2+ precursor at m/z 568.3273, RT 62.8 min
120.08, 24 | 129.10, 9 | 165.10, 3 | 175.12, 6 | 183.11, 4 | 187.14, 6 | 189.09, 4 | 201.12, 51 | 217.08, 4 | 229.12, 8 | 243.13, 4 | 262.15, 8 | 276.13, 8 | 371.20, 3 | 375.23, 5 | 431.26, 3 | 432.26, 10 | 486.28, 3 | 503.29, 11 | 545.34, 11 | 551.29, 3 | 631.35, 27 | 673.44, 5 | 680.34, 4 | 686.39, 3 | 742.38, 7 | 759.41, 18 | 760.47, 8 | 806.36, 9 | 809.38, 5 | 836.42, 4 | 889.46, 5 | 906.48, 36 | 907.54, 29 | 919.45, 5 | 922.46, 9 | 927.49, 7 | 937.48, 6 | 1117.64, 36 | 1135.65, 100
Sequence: EVFSKLGLSR (99%)
Monoisotopic mass: 1134.6397 Da | Protein: Transmembrane protein 131 (TMEM131, Q92545) | Protein's organism: Homo sapiens | Observed mass: 1134.640 Da | Residues the ladder does not order: E1-V2
Peak assignments:
120.08, 24 <imm F> | 129.10, 9 <?> | 165.10, 3 <?> | 175.12, 6 <y1> | 183.11, 4 <?> | 187.14, 6 <?> | 189.09, 4 <?> | 201.12, 51 <a2> | 217.08, 4 <?> | 229.12, 8 <b2> | 243.13, 4 <?> | 262.15, 8 <y2> | 276.13, 8 <?> | 371.20, 3 <?> | 375.23, 5 <y3> | 431.26, 3 <?> | 432.26, 10 <y4> | 486.28, 3 <?> | 503.29, 11 <?> | 545.34, 11 <y5> | 551.29, 3 <?> | 631.35, 27 <?> | 673.44, 5 <y6> | 680.34, 4 <?> | 686.39, 3 <b6-H2O> | 742.38, 7 <?> | 759.41, 18 <?> | 760.47, 8 <y7> | 806.36, 9 <?> | 809.38, 5 <?> | 836.42, 4 <?> | 889.46, 5 <?> | 906.48, 36 <?> | 907.54, 29 <y8> | 919.45, 5 <?> | 922.46, 9 <?> | 927.49, 7 <?> | 937.48, 6 <?> | 1117.64, 36 <?> | 1135.65, 100 <precursor>

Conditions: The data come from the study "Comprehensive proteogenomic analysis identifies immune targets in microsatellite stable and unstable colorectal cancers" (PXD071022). In terms of species, the sample is from Homo sapiens. Experimental condition: material: primary tumor tissue (colon); clinical group: colorectal adenocarcinoma; extract: HLA class I peptides (W6/32 immunoprecipitation). Protease treatment was omitted before the peptides were measured. Which instrument? Orbitrap Ascend.